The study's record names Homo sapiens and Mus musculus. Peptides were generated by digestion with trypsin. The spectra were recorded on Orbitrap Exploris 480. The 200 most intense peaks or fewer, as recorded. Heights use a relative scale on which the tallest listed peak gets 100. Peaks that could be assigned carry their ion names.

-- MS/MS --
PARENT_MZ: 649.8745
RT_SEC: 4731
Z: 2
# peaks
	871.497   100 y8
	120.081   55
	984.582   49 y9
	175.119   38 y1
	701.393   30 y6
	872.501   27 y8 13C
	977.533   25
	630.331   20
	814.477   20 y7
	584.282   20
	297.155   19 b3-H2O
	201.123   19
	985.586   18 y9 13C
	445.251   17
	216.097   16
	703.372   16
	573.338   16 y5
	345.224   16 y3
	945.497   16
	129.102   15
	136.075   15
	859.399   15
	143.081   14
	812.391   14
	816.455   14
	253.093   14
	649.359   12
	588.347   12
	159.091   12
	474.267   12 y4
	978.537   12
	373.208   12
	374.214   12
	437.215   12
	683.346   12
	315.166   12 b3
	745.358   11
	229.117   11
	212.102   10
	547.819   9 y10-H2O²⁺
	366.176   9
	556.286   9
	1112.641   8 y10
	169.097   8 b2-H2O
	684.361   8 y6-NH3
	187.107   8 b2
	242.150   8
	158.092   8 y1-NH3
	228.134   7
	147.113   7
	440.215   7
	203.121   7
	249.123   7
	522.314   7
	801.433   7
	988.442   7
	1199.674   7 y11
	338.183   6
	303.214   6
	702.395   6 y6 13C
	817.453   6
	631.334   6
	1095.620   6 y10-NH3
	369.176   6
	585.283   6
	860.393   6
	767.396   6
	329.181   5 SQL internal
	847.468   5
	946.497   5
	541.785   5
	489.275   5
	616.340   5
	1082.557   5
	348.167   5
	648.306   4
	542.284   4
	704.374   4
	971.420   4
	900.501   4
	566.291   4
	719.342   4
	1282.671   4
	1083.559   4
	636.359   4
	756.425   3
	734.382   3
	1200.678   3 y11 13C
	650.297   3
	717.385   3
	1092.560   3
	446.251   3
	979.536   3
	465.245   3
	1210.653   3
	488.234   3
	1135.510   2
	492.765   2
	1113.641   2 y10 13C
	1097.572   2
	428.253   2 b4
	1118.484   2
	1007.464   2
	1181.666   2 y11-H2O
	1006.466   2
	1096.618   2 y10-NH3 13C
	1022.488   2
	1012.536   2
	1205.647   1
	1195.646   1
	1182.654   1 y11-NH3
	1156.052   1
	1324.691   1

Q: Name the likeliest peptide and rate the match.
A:
1. VSQLGLQVEGLR: 99%

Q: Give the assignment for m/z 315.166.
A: Identity of m/z 315.166: b3 - the first 3 residues (VSQ), charge 1+.